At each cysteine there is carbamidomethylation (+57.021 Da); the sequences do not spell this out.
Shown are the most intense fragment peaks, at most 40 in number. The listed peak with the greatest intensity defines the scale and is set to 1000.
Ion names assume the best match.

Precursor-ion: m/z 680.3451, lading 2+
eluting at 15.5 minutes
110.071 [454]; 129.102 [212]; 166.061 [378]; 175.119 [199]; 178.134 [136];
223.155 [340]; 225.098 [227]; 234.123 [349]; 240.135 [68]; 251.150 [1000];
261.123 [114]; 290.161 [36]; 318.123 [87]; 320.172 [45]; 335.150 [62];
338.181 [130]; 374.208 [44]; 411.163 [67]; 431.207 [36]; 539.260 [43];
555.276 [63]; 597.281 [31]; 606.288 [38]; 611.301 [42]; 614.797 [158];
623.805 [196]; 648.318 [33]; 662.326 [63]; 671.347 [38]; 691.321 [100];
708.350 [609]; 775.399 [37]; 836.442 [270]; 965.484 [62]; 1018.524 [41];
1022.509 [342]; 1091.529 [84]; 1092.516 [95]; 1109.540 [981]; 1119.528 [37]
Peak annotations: 175.119 -> y1, 335.150 -> y2, 611.301 -> y4, 708.350 -> y5, 836.442 -> y6, 965.484 -> y7, 1022.509 -> y8, 1109.540 -> y9, 555.276 -> y9^2, 623.805 -> y10^2, 251.150 -> b2, 338.181 -> b3, 318.123 -> y2-17, 431.207 -> y3-17, 691.321 -> y5-17, 1091.529 -> y9-18, 1092.516 -> y9-17, 614.797 -> y10-18^2, 320.172 -> b3-18, 223.155 -> a2, 671.347 -> parent-18^2, 225.098 -> int HS, 261.123 -> int PY, 374.208 -> int PYI, 411.163 -> int HSGE, 110.071 -> imm. H
First choice: LHSGEKPYICR [99%]
Molecular formula: C59H94N18O17S; Precursor mass error: -0.6 ppm; Share of listed intensity explained: 80%; Cleavages seen: 9 of 10; Order not fixed by the main ion series: Y8-I9

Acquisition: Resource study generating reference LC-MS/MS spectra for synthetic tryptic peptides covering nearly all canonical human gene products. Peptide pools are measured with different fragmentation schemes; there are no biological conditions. Sample details: run type: standard. Fragmentation: HCD. Sample: chemically synthesised peptides.